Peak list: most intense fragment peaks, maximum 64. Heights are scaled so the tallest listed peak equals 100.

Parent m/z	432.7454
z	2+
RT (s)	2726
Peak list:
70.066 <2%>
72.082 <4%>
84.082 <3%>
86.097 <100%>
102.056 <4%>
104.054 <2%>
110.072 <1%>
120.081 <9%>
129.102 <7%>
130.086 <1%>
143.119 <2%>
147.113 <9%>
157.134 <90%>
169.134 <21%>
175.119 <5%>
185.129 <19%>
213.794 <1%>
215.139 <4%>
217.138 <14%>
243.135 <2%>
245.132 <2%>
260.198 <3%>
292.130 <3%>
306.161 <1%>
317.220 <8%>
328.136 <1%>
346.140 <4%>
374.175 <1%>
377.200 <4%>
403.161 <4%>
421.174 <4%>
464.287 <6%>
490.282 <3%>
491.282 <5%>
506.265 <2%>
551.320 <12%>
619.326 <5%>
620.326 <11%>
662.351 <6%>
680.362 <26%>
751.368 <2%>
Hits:
1) ALESFGIK - 99%
Error: +1.1 ppm; Intensity explained: 77%; Order not fixed by the main ion series: A1-L2
Peak assignments:
84.082  immonium K-NH3
86.097  immonium L/I
102.056  immonium E
120.081  immonium F
129.102  y1-H2O
130.086  y1-NH3
147.113  y1
157.134  a2
185.129  b2
215.139  int. LE-CO
243.135  int. LE
260.198  y2
292.130  int. SFG
317.220  y3
421.174  int. ESFG
464.287  y4
551.320  y5
662.351  y6-H2O
680.362  y6
Another precursor seems to contribute: LMEIAMR/2 at m/z 432.23, with y1 175.119, b2 245.132, y2 306.161, b3 374.175, y3 377.200, y4 490.282, y5 619.326

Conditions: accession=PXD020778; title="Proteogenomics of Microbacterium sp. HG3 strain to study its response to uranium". Source species: Microbacterium sp. Proteins were digested with trypsin. The measurements were made on Q Exactive HF.